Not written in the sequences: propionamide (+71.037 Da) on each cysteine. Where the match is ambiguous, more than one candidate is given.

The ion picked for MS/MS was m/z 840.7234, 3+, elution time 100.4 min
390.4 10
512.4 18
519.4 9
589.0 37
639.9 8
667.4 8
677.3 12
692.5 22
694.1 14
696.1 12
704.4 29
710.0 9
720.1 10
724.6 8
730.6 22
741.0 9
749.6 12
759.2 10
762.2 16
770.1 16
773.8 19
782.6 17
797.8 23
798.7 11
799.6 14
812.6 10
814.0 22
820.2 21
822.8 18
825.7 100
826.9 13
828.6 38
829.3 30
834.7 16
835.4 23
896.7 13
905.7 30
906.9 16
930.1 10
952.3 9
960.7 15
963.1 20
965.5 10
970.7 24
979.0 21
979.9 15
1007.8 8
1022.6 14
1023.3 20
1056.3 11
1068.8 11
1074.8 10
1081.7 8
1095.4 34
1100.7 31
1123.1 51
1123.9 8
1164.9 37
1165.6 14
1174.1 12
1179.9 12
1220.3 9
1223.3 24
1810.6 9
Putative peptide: QFGGCFESADQKEGMAAFLEKR (0.99)
Modified residues: only the fixed ones
Monoisotopic mass: 2519.1573 Da
Error: -3.6 ppm
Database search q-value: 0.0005
From protein: short-chain-enoyl-CoA hydratase (CPZ25_015200, A0A4P9CAJ7)
Organism: Eubacterium maltosivorans
Precursor neutral mass: 2519.148 Da
Peak labels: {"y5": 692.5, "y12++": 704.4, "b13-H2O++": 741.0, "y13++": 762.2, "y14++": 797.8, "y16++": 905.7, "y8": 965.5, "y17++": 979.0, "y9": 1022.6, "b10-H2O": 1095.4, "b20-H2O++": 1100.7, "y20++": 1123.1, "b21-H2O++": 1164.9}

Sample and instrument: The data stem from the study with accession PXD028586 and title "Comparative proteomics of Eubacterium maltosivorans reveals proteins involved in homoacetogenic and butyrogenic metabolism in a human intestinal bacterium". Derived from Eubacterium maltosivorans. Experimental condition: material: cells; time: late exponential phase. The protease used was trypsin. Mass spectrometer: LTQ Orbitrap. Fragmentation method: CID. The fragment scans are low resolution (about ±0.5 m/z).